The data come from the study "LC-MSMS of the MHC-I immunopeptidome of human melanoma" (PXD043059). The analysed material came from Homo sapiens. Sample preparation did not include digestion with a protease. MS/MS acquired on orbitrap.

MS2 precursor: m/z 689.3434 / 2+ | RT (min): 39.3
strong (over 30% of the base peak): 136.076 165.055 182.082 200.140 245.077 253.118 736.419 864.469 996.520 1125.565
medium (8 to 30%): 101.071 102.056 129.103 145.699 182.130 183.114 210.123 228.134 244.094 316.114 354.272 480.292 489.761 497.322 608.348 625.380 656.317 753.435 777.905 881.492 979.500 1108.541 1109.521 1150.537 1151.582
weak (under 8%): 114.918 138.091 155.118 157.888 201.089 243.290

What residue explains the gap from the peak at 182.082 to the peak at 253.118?
The residue mass of alanine (A) is 71.037, which matches the gap of 71.036.

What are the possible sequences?
1) QVLRQQQDEAY [firm]

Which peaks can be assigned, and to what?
{"a1+": 101.071, "imm. E": 102.056, "imm. Y": 136.076, "y1+": 182.082, "a2+": 200.140, "internal EA": 201.089, "b2-H2O+": 210.123, "b2+": 228.134, "internal QD": 244.094, "internal DE": 245.077, "y2+": 253.118, "internal DEA": 316.114, "b4-NH3+": 480.292, "b8-H2O++": 489.761, "b4+": 497.322, "b5-NH3+": 608.348, "b5+": 625.380, "b6-NH3+": 736.419, "b6+": 753.435, "b7-NH3+": 864.469, "b7+": 881.492, "b8-NH3+": 979.500, "b8+": 996.520, "b9-NH3+": 1108.541, "b9+": 1125.565, "y9+": 1150.537}

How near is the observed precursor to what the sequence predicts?
Theoretical m/z 689.3415; mass error +2.8 ppm.

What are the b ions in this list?
b2, b4, b5, b6, b7, b8 and b9.

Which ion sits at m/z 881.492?
m/z 881.492 corresponds to b7+, i.e. the first 7 residues (QVLRQQQ), charge 1+.

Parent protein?
FAS-associated factor 2 (FAF2, Q96CS3), residues 287 to 297.